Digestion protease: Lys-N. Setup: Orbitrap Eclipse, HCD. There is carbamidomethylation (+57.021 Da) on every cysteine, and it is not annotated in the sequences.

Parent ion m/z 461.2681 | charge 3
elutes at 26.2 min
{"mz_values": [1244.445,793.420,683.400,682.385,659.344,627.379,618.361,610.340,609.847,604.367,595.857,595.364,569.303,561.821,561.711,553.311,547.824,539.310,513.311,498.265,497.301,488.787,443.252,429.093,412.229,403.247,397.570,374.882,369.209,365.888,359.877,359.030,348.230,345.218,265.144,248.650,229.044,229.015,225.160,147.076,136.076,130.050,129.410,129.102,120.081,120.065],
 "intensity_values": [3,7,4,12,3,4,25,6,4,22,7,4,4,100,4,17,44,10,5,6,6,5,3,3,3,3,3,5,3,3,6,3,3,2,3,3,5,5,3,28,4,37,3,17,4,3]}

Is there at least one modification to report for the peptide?
No modification to report.

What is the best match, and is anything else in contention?
KRVEPLRNELQ [very strong]

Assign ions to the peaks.
y1 147.076, y5 659.344, b4 513.311, b8++ 497.301, b9++ 561.821, b10++ 618.361, y1-NH3 130.050, b4-NH3++ 248.650, b8-NH3++ 488.787, b9-NH3++ 553.311, b10-NH3++ 609.847